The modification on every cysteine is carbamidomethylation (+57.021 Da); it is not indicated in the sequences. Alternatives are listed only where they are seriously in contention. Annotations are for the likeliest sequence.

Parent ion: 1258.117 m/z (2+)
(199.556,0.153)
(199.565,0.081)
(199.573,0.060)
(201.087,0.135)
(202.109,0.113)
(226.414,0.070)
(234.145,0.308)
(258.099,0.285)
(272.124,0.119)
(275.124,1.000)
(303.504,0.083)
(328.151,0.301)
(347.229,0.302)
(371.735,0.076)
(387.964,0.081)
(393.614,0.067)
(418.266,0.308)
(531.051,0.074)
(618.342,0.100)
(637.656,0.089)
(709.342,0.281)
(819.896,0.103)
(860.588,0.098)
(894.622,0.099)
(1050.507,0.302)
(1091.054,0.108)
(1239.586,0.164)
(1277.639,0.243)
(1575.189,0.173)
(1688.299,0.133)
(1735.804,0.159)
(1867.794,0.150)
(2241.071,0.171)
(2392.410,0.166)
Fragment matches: 201.087 int. AE, 234.145 y2, 272.124 int. AEA, 275.124 b2, 328.151 b3-H2O, 347.229 y3, 418.266 y4, 618.342 y6, 709.342 b6, 1050.507 b9, 1277.639 b11
Peptide: HHATYVNNLNIAEEQYAEAISK 90%
Molecular formula: C110H167N31O37 | Calculated mass: 2514.2139 Da | Share of listed intensity explained: 55% | Bonds covered: 8 of 21 | Protein: Superoxide dismutase (G4VSQ5) | Residues: 49-70

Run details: The sample material stems from Schistosoma mansoni. Sample details: material: esophageal fragment; time: adult, 45 days after mouse infection. The proteins were cleaved with trypsin.